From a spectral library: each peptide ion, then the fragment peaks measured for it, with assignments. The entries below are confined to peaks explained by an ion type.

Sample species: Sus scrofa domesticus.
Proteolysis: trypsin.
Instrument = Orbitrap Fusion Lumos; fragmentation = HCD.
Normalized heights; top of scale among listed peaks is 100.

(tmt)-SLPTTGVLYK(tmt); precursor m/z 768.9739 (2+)
136.075		5.0 = immonium Y
230.170		100.0 = intact tag
289.207		6.8 = a1+
317.202		24.1 = b1+
376.276		25.6 = y1+
402.291		8.2 = a2+
430.287		10.0 = b2+
456.246		3.5 = PTTGV internal
539.339		9.2 = y2+
652.423		6.7 = y3+
786.456		4.0 = b6+
808.511		4.1 = y5+
885.524		4.3 = b7+
909.561		3.5 = y6+
998.611		3.2 = b8+
1107.661		4.7 = y8+
Confidence: 99%

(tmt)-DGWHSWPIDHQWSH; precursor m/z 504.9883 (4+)
110.071		100.0 = immonium H
156.076		52.4 = y1+
159.091		32.0 = immonium W
225.098		23.3 = y2-H2O+
230.170		61.2 = intact tag
243.108		20.8 = y2+
326.171		16.6 = PID internal
345.197		20.0 = b1+
363.182		22.0 = b4++
374.223		8.9 = a2+
381.151		14.0 = DHQ internal
397.693		24.6 = b5-H2O++
402.218		29.2 = b2+
406.698		26.7 = b5++
429.188		8.0 = y3+
463.230		8.2 = PIDH internal
490.733		6.9 = b6-H2O++
539.235		8.7 = y4-H2O+
540.220		8.6 = y4-NH3+
560.303		44.1 = a3+
588.298		27.6 = b3+
591.287		6.9 = PIDHQ internal
725.356		11.2 = b4+
794.377		8.2 = b5-H2O+
812.388		10.7 = b5+
Confidence: 99%